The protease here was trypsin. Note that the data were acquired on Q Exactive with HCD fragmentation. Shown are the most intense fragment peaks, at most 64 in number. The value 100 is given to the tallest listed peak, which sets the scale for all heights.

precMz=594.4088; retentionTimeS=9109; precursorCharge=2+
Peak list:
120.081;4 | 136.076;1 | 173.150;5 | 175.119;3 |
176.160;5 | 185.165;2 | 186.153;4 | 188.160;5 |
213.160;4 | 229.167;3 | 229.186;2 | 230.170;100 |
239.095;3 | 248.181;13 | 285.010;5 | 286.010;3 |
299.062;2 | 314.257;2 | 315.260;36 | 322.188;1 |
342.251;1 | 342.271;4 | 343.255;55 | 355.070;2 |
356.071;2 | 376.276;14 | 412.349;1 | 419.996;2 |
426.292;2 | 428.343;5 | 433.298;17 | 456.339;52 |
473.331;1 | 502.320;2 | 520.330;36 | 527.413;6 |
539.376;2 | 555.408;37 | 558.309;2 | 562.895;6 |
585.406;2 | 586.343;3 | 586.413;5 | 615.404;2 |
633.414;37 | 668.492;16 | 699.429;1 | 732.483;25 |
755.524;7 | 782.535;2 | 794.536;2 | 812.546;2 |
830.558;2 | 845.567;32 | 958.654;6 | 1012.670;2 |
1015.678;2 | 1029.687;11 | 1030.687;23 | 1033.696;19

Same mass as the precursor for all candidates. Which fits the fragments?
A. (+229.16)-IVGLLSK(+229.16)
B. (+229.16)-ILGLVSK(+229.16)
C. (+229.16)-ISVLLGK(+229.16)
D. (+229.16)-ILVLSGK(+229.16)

D, i.e. (+229.16)-ILVLSGK(+229.16).

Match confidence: 99%
Assignments:
y1 376.276
y2 433.298
y3 520.330
y4 633.414
y5 732.483
y6 845.567
b1 343.255
b2 456.339
b3 555.408
b4 668.492
b5 755.524
b6 812.546
y3-H2O 502.320
y4-H2O 615.404
b6-H2O 794.536
a1 315.260
a2 428.343
a3 527.413
precursor-H2O^2+ 585.406
internal-LV-CO 185.165
internal-LV 213.160
tag ion 230.170